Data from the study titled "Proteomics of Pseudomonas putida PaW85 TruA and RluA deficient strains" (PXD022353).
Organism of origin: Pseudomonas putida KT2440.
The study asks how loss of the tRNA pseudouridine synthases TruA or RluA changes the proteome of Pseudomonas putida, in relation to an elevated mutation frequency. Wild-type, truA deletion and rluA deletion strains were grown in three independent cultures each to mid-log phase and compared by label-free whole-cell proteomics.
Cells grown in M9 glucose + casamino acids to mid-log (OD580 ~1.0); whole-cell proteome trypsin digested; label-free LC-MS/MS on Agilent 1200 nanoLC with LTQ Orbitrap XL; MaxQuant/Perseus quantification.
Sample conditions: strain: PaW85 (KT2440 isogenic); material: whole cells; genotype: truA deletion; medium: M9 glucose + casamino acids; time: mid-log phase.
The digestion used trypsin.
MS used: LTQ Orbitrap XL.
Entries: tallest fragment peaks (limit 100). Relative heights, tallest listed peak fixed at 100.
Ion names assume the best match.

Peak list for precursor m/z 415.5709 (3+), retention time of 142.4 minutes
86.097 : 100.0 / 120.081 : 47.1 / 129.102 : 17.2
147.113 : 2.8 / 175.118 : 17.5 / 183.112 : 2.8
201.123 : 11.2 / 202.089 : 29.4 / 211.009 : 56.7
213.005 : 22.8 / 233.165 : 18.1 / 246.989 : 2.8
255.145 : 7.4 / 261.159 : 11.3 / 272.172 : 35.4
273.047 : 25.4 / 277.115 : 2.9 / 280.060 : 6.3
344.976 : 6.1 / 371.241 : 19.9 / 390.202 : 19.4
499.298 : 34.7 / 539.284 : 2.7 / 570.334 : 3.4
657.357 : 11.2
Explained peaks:
ion	m/z
immonium L/I	86.097
immonium F	120.081
y1	175.118
a2	233.165
y2-NH3	255.145
b2	261.159
y2	272.172
int FE	277.115
y3	371.241
b3	390.202
y4	499.298
y5	570.334
y6	657.357
Suggested sequence: LFEVVSAQVPR (0.99)
Formula: C57H93N15O16
Calculated mass: 1243.6925 Da
Precursor mass error: -1.3 ppm
Share of listed intensity explained: 64%
From protein: hydroxymethylglutaryl-CoA lyase (mvaB, Q88H25)
Residues: 191-201
Protein's organism: Pseudomonas putida
Neutral mass: 1243.691 Da